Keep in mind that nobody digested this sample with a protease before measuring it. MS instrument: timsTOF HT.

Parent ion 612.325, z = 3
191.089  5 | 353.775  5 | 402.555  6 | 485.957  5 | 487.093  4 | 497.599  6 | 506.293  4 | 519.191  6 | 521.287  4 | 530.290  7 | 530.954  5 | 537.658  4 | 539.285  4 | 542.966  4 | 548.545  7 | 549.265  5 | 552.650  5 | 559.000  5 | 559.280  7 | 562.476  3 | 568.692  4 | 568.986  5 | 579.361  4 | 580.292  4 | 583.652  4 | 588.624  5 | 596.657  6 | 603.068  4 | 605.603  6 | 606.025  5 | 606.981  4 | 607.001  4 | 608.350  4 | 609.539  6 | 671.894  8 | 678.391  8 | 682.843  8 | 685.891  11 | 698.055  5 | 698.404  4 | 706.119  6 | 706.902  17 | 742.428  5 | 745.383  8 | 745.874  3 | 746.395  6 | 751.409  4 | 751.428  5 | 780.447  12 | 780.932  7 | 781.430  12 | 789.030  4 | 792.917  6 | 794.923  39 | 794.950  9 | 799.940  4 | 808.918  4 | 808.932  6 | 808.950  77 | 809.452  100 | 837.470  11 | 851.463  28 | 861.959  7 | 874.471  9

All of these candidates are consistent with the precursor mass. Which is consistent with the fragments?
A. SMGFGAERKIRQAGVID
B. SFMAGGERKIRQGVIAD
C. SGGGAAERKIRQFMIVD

Best fit: A
Totals of matched b and y ions: 9 for A, 3 for B and 3 for C.

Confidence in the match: almost certain
Fragment annotation:
ion	m/z
y12(2+)	678.391
y13(2+)	706.902
y14(2+)	780.447
y15(2+)	808.950
y16(2+)	874.471
b10(2+)	539.285
b14(2+)	745.383
b15(2+)	794.923
b16(2+)	851.463
y15-18(2+)	799.940
y15(2+) isotope	809.452